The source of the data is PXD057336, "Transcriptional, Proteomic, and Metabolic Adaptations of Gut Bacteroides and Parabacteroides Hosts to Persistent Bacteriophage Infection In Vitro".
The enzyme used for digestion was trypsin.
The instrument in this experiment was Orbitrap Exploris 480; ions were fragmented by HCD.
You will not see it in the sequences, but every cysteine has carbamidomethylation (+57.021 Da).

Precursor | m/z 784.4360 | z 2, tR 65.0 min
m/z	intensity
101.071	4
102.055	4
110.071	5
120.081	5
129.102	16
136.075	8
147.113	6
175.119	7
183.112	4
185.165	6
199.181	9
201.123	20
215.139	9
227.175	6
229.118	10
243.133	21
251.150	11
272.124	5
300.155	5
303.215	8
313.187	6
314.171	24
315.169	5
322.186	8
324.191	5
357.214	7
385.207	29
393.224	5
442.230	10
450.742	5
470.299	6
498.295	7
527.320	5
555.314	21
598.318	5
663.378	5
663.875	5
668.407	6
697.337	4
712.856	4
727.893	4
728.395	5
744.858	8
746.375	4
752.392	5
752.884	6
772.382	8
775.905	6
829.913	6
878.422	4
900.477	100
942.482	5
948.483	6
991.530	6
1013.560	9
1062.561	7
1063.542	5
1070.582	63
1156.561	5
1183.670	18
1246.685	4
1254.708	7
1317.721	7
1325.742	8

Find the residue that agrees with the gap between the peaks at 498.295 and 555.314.
Gap: 57.019 | Match: glycine (G) | Residue mass: 57.021

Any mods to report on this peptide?
Negative.

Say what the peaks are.
imm(E) = 102.055, y1-H2O = 129.102, y1 = 147.113, a2 = 215.139, b2 = 243.133, int EAA = 272.124, y2 = 303.215, int AAIG = 313.187, b3 = 314.171, a4 = 357.214, b4 = 385.207, y7-NH3++ = 442.230, y7++ = 450.742, a5 = 470.299, b5 = 498.295, a6 = 527.320, b6 = 555.314, y12++ = 663.378, y12++ isotope = 663.875, y13++ = 727.893, y13++ isotope = 728.395, y7 = 900.477, y8 = 1013.560, y9 = 1070.582, y10 = 1183.670, y11 = 1254.708, y12 = 1325.742

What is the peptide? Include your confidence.
LEAAIGIPEEELRK, probability 99%

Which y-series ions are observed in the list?
y1, y2, y7, y8, y9, y10, y11, y12 and y13.

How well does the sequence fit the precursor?
Theory gives m/z 784.4381; the error is then -2.7 ppm.

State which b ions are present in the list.
b2, b3, b4, b5 and b6.